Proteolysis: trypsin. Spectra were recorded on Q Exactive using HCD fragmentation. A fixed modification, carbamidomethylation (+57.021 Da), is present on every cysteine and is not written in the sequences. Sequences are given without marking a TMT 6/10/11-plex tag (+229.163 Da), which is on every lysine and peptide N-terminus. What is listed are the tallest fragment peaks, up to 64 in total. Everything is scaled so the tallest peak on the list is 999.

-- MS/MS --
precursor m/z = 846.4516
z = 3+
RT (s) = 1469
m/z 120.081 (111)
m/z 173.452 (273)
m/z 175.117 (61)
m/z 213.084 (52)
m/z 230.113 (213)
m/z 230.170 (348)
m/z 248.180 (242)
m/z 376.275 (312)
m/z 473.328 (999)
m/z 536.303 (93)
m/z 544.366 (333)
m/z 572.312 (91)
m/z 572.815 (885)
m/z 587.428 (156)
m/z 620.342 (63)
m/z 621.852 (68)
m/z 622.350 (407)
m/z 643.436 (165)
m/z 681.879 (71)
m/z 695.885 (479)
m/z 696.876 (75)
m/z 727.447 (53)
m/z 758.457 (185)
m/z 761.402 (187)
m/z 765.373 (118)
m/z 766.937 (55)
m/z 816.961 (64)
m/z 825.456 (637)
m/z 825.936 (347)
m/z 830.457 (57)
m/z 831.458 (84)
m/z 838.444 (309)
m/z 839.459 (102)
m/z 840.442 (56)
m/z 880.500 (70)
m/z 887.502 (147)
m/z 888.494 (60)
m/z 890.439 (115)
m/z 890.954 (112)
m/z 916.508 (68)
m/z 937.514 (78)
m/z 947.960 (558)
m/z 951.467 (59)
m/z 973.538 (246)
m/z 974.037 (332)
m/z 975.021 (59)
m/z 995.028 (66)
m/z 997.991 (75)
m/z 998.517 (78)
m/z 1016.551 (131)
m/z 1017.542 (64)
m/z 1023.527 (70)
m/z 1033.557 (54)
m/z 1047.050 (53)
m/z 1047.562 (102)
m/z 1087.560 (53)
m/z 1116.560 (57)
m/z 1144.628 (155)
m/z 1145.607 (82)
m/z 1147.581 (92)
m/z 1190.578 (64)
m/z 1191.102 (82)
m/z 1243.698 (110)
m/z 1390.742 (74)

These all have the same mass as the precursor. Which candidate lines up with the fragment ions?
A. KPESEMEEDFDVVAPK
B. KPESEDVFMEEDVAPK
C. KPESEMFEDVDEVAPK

Selected: B, KPESEDVFMEEDVAPK. Match counts for b and y ions: 6 for A, 19 for B and 8 for C.

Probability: 0.99
Explained peaks:
immonium F	120.081
whole tag	230.170
y1	376.275
y2	473.328
y3	544.366
b6++	572.815
b1	587.428
b7++	622.350
y4	643.436
b8++	695.885
y5	758.457
b9++	761.402
b10++	825.936
parent-H2O+++	840.442
y6	887.502
b11++	890.439
b12++	947.960
y7-H2O	998.517
y7	1016.551
b6	1144.628
y8	1147.581
b7	1243.698
b8	1390.742